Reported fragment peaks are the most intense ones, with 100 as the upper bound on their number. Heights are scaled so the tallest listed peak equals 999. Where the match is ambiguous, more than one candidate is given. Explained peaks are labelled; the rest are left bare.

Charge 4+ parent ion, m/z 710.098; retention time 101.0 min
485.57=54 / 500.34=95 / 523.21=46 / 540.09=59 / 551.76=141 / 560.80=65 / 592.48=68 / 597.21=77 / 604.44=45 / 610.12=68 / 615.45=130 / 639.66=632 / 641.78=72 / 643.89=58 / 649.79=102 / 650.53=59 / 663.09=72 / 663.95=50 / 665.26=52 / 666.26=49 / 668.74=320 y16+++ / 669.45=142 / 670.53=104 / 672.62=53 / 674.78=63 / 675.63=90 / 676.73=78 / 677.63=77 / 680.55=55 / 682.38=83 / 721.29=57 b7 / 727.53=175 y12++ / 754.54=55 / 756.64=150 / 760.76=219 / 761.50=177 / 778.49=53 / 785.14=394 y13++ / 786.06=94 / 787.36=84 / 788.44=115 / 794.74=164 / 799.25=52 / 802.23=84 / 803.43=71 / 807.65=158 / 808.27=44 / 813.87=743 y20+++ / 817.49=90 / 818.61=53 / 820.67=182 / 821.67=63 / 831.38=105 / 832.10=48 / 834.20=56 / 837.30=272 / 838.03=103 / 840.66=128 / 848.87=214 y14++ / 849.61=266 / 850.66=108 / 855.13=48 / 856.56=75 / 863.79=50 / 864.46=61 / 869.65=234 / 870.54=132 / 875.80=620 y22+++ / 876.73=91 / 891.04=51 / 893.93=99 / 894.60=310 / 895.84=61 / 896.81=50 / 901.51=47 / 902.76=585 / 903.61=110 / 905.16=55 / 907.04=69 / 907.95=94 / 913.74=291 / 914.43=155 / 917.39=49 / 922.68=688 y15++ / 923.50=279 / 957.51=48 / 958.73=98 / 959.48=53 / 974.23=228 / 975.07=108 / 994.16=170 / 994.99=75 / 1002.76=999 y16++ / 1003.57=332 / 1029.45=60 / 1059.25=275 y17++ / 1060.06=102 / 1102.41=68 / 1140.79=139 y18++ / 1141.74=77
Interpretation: VNDAGTYIC[Carbamidomethyl]FQDNGVRPALE[Carbamidomethyl]HYIK
ID confidence: 35%
Other possibilities: VNDAGTYIC[Carbamidomethyl]FQDNGVRPALEH[Carbamidomethyl]YIK (30%)
The site of the modification is ambiguous.
Neutral mass: 2836.363 Da

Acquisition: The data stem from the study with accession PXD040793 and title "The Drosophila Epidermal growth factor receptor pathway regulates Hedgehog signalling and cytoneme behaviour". Organism of origin: Drosophila melanogaster. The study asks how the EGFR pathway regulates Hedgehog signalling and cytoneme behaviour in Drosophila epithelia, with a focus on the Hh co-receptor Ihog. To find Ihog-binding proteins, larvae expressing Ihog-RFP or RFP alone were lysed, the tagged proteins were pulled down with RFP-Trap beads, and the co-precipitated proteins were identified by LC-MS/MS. The protease here was trypsin. Fragmentation: CID; instrument: LTQ Orbitrap Velos. Expect fragment mass errors of up to 0.5 m/z.